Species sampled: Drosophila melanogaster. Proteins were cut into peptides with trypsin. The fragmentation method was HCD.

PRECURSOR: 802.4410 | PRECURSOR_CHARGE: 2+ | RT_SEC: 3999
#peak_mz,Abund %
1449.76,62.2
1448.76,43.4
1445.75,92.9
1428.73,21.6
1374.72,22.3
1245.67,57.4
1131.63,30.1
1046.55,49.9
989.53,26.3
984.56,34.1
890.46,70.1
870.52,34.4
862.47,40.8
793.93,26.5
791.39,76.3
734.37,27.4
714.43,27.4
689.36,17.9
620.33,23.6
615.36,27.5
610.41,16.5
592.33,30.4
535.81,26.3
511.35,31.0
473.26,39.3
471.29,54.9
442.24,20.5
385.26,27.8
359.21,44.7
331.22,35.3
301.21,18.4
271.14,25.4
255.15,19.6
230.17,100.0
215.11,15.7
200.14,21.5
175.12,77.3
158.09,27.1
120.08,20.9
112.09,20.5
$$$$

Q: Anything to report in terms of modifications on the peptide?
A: Yes, it is modified: a TMT 6/10/11-plex tag on the N-terminus.

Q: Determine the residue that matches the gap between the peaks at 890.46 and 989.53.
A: A residue mass of 99.07, that of valine (V), matches the observed gap of 99.07.

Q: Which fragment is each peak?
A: y1 175.12 | y6 615.36 | y7 714.43 | y9 870.52 | y10 984.56 | y11 1131.63 | y12 1245.67 | b1 359.21 | b2 473.26 | b3 620.33 | b4 734.37 | b5 791.39 | b6 890.46 | b7 989.53 | b8 1046.55 | y1-NH3 158.09 | y2-NH3 215.11 | y4-NH3 442.24 | a1 331.22 | a3 592.33 | a6 862.47 | precursor-NH3²⁺ 793.93 | int(NGV) 271.14 | imm R-NH3 112.09 | imm F 120.08 | tag ion 230.17

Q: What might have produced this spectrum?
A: [+229.1629]-ENFNGVVGVNLGR, probability 99%